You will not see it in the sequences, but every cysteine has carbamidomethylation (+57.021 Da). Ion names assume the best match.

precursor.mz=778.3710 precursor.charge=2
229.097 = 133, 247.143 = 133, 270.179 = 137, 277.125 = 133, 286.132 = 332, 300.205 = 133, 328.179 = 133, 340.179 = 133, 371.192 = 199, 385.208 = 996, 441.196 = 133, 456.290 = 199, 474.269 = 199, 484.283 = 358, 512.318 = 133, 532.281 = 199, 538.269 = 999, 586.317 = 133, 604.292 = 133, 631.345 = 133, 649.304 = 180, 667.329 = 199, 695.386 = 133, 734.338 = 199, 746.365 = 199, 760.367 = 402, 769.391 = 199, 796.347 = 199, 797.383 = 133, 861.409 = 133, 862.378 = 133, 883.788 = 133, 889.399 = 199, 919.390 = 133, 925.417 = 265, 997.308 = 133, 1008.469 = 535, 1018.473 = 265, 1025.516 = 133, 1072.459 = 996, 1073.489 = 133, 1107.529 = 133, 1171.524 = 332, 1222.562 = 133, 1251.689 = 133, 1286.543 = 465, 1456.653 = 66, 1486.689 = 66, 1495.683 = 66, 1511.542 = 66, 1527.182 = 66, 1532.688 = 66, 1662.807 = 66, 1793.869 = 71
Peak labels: 538.269: y4, 385.208: b4, 1072.459: y8, 1286.543: y10, 484.283: b5, 1171.524: y9, 1018.473: b9, 474.269: y4-CH4SO, 746.365: parent-CH4SO²⁺, 796.347: y6, 649.304: y5-H2O, 270.179: b3, 247.143: VF internal, 277.125: y2-NH3, 631.345: b6, 1107.529: y9-CH4SO, 1222.562: y10-CH4SO, 1456.653: y12
Putative peptide: VGLDVFEEEPFM[Oxidation]K
Confidence: 0.95
Monoisotopic mass: 1554.7276 Da; Mass error: -0.1 ppm; Explained intensity: 51%; Bonds covered: 7 of 12; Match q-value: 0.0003

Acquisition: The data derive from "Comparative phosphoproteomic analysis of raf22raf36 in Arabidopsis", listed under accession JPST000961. Sample source (organism): Arabidopsis thaliana. Cleavage enzyme: trypsin. These spectra were measured on TripleTOF 5600.